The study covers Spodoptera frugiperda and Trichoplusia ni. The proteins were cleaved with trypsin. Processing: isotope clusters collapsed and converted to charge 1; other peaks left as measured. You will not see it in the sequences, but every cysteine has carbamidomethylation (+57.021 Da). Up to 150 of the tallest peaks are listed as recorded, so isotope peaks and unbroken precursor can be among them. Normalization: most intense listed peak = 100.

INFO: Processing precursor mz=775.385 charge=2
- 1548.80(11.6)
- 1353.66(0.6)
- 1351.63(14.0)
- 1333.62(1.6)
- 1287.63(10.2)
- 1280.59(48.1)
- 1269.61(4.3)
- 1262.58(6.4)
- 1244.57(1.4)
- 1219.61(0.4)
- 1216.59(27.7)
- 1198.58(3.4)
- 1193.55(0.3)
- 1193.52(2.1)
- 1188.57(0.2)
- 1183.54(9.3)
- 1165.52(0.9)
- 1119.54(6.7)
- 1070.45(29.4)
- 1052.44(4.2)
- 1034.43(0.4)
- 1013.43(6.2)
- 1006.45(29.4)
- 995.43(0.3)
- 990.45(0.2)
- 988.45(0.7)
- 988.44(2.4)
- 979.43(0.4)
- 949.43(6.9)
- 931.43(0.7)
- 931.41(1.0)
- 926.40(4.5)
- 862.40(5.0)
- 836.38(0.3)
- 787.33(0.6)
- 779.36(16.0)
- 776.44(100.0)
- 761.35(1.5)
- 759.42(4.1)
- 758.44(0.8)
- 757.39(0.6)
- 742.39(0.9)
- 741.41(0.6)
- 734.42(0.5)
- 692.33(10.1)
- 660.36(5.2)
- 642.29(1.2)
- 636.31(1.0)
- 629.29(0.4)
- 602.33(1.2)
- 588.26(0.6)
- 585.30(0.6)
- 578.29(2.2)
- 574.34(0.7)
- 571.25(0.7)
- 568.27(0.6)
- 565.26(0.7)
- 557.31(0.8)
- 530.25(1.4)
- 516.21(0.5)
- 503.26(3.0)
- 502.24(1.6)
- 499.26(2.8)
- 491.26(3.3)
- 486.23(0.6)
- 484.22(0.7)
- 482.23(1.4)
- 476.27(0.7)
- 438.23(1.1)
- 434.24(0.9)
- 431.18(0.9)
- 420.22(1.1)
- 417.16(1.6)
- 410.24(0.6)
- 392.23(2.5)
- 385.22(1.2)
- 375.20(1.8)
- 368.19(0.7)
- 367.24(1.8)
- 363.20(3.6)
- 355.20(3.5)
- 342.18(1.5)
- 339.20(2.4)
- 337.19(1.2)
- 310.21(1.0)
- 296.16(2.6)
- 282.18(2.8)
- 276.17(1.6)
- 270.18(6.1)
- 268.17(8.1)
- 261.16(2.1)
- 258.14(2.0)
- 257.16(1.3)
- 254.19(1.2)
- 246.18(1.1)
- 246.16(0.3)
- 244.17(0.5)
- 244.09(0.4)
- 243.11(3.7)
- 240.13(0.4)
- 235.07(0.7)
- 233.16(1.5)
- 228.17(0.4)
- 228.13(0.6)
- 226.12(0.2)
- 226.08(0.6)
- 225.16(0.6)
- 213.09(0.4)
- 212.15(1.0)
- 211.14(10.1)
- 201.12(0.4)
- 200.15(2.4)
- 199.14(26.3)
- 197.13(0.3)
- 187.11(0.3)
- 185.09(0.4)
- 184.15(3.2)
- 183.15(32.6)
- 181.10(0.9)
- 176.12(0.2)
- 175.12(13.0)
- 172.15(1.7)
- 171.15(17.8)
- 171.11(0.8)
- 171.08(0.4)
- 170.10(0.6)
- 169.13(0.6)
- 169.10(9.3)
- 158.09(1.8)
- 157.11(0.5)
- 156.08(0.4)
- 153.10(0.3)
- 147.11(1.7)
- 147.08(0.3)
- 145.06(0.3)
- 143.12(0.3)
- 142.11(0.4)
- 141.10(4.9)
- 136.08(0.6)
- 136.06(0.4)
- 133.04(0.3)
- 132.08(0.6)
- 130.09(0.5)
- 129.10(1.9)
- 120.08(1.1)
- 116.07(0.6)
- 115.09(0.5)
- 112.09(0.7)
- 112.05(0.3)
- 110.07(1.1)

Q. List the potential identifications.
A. {"VVAPIGSM[Oxidation]SGGSGASTR": 0.99}

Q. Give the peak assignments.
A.
- y14, 1280.59
- PI-CO internal, 183.15
- y12-CH4SO, 1006.45
- y12, 1070.45
- y14-CH4SO, 1216.59
- b2, 199.14
- a2, 171.15
- y9, 779.36
- y15, 1351.63
- y1, 175.12
- y15-CH4SO, 1287.63
- PI internal, 211.14
- y8, 692.33
- AP internal, 169.10
- y13, 1183.54
- VAP internal, 268.17
- y11-CH4SO, 949.43
- y13-CH4SO, 1119.54
- y14-H2O, 1262.58
- y11, 1013.43
- b3, 270.18
- y10-CH4SO, 862.40
- AP-CO internal, 141.10
- y10, 926.40
- y12-H2O, 1052.44
- y3, 363.20
- PIGS internal, 355.20
- y5, 491.26
- PI-CO internal iso1, 184.15
- API internal, 282.18
- b2 iso1, 200.15
- APIG internal, 339.20
- y6, 578.29
- y1-NH3, 158.09
- a2 iso1, 172.15
- y15-H2O, 1333.62
- y2, 276.17
- y9-H2O, 761.35
- PI internal iso1, 212.15
- y4, 434.24
- y13-H2O, 1165.52
- VA internal, 171.11
- imm(R-NH3), 112.09
- SM[Oxidation] internal, 235.07
- AP internal iso1, 170.10
- y1-H2O, 157.11
- AP-CO internal iso1, 142.11
- VA-CO internal, 143.12
- GS internal, 145.06
- y1 iso1, 176.12

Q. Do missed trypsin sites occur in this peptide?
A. Missed cleavages: none.

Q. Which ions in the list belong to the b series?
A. b2 and b3.

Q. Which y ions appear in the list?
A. y1, y2, y3, y4, y5, y6, y8, y9, y10, y11, y12, y13, y14 and y15.